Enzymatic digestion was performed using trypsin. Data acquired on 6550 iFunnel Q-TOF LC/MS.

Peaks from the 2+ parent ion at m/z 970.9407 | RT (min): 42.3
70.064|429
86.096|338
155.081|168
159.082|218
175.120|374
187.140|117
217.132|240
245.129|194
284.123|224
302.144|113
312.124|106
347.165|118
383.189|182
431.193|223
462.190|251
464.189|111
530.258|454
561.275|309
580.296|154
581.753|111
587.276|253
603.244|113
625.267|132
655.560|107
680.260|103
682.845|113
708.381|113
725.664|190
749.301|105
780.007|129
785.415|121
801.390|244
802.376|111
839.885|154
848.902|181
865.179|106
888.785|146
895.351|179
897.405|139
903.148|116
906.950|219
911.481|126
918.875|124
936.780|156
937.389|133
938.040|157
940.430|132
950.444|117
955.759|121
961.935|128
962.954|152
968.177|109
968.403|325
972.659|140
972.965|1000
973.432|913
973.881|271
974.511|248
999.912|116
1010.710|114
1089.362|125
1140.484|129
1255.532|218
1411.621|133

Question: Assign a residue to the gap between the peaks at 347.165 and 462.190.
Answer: Subtraction gives 115.025, which matches the residue mass of asparagine (N) with deamidation (115.027).

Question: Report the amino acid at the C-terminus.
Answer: The residue is arginine (R).

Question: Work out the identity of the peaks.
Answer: [(175.120, "y1 +R"), (347.165, "y3 +GD"), (462.190, "y4 +N[+0.9840]"), (1140.484, "y10"), (1255.532, "y11 +D"), (1411.621, "y13 +GV"), (897.405, "y17(2+)"), (245.129, "b2 +FP"), (431.193, "b4 +GE"), (530.258, "b5 +V"), (587.276, "b6 +G"), (801.390, "b8 +VD"), (973.432, "b10 +GD"), (950.444, "y8-H2O"), (839.885, "y16-H2O(2+)"), (217.132, "a2"), (961.935, "prec-H2O(2+)"), (284.123, "internal PGE"), (70.064, "P immonium"), (86.096, "L/I immonium")]

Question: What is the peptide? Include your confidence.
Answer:
1. FPGEVGVDGDYMIVN[+0.9840]GDR, 98%

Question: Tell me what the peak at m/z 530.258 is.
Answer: The identity of the m/z 530.258 peak is b5: the first 5 residues (FPGEV), charge 1+.

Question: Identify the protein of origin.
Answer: Glyceraldehyde-3-phosphate dehydrogenase (gap, G4T2L6), residues 57 to 74.

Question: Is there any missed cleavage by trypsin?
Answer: No, none.